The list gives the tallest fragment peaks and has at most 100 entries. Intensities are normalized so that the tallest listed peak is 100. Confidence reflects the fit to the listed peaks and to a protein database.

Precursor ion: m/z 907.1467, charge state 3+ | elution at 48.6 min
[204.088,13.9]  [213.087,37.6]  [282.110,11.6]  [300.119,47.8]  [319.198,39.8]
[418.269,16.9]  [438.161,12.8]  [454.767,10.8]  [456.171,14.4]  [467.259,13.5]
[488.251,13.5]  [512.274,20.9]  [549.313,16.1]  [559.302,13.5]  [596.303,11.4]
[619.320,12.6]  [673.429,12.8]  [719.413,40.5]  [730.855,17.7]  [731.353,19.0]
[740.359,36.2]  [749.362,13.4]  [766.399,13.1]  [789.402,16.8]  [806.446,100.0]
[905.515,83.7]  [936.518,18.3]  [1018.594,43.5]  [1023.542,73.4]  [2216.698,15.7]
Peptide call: (ac)-TGPM(ox)KEINLSPDSSSVIVSGLMVATK
Posterior probability: 0.70
Lower-ranked matches: TGPM(ox)K(ac)EINLSPDSSSVIVSGLMVATK [0.20]
The peaks do not settle the modification site.
Assignments for the first candidate:
int(PD)	213.087
int(SPD-H2O)	282.110
int(SPD)	300.119
y3	319.198
y4	418.269
y5	549.313
y7	719.413
y8	806.446
y9	905.515
y10	1018.594

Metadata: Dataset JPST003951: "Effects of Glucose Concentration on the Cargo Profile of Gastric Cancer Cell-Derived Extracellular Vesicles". Sample from Mus musculus. Sample details: strain: GAN-KP gastric cancer cells; material: extracellular vesicles from conditioned medium. Digested with trypsin. Mass spectrometer: Q Exactive.